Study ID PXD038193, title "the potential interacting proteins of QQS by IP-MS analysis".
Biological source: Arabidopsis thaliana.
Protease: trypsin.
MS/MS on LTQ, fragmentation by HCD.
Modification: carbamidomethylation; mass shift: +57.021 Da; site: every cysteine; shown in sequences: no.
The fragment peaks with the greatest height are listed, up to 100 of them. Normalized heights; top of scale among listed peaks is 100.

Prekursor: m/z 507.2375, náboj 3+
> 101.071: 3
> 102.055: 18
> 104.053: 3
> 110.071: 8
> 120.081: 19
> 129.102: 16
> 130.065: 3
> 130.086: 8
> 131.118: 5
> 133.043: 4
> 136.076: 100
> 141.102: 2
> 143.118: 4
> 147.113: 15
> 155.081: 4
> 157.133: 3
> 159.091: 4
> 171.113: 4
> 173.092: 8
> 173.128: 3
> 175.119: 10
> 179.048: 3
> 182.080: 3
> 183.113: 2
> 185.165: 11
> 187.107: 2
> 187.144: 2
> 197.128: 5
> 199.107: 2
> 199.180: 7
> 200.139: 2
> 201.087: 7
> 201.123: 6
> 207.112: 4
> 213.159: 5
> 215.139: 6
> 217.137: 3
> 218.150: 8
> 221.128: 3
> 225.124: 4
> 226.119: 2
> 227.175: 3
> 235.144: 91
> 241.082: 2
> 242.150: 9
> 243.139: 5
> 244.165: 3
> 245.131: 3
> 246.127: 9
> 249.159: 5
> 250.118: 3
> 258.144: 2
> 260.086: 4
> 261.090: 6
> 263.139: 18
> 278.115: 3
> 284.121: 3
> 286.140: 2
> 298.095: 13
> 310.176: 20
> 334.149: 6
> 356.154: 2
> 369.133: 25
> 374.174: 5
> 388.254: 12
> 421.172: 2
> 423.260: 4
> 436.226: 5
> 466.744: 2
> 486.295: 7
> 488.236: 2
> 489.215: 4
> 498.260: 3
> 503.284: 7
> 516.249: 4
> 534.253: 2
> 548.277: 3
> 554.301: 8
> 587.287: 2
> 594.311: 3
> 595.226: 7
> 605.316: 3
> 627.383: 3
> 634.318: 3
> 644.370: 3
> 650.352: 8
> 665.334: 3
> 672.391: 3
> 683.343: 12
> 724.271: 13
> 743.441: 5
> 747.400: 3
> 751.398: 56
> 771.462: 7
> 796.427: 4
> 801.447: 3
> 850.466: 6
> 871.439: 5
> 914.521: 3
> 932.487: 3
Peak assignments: 147.113 = y1 +K, 310.176 = y2 +Y, 423.260 = y3 +I, 554.301 = y4 +M, 683.343 = y5 +E, 796.427 = y6 +I, 298.095 = b2 +CH, 369.133 = b3 +A, 595.226 = b5 +PE, 724.271 = b6 +E, 129.102 = y1-H2O, 130.086 = y1-NH3, 665.334 = y5-H2O, 133.043 = a1, 374.174 = int(IEM), 102.055 = immonium E, 104.053 = immonium M, 110.071 = immonium H, 136.076 = immonium Y
Best hit: CHAPEEIEMIYK, 99%
Precursor mass error: +3.9 ppm; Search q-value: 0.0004; Neutral mass: 1518.691 Da
Probably co-isolated: YVTFDGLAK/2 at m/z 507.27, with 218.150 = y2, 263.139 = b2, 388.254 = y4, 503.284 = y5, 650.352 = y6, 751.398 = y7, 850.466 = y8